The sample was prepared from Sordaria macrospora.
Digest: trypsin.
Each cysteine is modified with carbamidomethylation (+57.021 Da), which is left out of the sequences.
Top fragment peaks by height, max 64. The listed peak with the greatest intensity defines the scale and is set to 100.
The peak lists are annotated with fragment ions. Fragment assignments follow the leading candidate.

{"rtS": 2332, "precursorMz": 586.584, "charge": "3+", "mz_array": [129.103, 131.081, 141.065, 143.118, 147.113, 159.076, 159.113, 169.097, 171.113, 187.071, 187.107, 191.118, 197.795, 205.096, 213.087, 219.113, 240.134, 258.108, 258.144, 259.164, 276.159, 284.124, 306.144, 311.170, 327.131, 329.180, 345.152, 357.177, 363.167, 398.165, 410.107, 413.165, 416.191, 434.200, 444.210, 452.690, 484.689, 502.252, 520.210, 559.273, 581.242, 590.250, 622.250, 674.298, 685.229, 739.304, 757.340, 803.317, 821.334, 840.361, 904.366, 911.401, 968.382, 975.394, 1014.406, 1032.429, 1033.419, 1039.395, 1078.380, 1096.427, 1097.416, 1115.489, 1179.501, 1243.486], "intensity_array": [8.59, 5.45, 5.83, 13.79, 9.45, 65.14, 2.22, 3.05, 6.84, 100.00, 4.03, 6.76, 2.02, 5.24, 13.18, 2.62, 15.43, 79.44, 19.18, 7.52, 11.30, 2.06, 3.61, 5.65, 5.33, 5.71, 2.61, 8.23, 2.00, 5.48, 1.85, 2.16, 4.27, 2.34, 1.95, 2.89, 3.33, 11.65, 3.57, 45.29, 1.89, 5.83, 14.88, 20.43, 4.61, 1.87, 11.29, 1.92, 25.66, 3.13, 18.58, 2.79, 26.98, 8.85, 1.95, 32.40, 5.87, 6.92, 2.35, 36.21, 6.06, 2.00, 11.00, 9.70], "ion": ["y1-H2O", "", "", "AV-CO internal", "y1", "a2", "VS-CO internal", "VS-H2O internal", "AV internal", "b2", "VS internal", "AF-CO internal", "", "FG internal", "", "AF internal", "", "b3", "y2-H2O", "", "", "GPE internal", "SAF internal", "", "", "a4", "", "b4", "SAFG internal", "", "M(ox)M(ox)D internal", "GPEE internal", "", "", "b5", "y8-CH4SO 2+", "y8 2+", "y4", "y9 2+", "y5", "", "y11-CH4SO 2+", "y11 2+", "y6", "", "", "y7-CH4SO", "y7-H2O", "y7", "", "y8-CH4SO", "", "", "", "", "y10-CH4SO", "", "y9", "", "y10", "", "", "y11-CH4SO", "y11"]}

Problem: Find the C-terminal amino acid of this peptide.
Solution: K = lysine.

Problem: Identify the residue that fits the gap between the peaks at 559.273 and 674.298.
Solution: A difference of 115.025 is observed; it matches aspartate (D), residue mass 115.027.

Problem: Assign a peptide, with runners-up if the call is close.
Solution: DAAVSAFGAM(ox)M(ox)DGPEEK
Match probability: 0.99

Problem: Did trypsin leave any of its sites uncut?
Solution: The peptide contains none.

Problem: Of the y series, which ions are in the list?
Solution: y1, y4, y5, y6, y7, y8, y9, y10 and y11.

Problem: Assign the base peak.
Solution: The ion at m/z 187.071 is b2, corresponding to the first 2 residues (DA), charge 1+.

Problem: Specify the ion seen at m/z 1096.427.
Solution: The ion at m/z 1096.427 is y10, corresponding to the last 10 residues (GAMMDGPEEK), charge 1+.